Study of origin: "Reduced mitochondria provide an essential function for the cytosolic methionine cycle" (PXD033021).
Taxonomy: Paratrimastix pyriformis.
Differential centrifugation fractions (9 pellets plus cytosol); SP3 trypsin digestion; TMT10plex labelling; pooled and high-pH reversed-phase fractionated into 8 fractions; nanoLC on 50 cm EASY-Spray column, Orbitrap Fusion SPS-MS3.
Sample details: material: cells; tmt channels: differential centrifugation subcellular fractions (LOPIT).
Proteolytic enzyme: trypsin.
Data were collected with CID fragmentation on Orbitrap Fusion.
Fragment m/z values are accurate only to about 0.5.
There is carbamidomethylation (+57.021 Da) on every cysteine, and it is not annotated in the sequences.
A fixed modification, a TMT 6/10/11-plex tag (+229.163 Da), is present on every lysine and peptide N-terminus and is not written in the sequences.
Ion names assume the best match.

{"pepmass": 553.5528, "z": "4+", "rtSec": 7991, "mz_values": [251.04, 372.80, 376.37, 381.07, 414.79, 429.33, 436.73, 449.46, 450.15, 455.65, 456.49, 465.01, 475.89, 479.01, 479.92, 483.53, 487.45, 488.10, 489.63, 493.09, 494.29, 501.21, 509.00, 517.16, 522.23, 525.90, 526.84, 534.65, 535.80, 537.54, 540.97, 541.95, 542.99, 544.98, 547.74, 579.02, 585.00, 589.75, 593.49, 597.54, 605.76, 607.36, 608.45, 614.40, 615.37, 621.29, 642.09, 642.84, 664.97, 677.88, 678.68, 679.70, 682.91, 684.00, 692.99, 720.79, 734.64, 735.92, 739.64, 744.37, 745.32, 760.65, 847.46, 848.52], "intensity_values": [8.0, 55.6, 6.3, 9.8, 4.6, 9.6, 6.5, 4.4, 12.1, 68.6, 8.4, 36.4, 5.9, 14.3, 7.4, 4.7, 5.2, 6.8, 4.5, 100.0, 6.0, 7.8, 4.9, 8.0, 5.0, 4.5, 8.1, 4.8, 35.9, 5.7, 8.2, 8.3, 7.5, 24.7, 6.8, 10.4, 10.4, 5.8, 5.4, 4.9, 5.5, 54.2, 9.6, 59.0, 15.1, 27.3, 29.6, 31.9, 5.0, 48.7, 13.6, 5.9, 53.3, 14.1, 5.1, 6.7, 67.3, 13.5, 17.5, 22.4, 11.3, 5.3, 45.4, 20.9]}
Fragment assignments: 493.09 is y3 or b6++, 455.65 is y11+++, 734.64 is b11++, 614.40 is y10++, 607.36 is y4, 682.91 is y11++, 677.88 is b10++, 847.46 is b5, 465.01 is y7++, 535.80 is b12+++, 642.84 is b9++, 621.29 is b3, 744.37 is y5, 848.52 is b5 13C, 739.64 is y12++, 745.32 is y5 13C, 585.00 is b8++, 429.33 is y6++, 608.45 is y4 13C, 522.23 is y8++
Proposed sequence: DLYLLHLADAIHNW[Trp->Kynurenin]QR
Conf.: 85%
Chemical formula: C98[13C]4H156N27[15N]O27; Explained intensity: 64%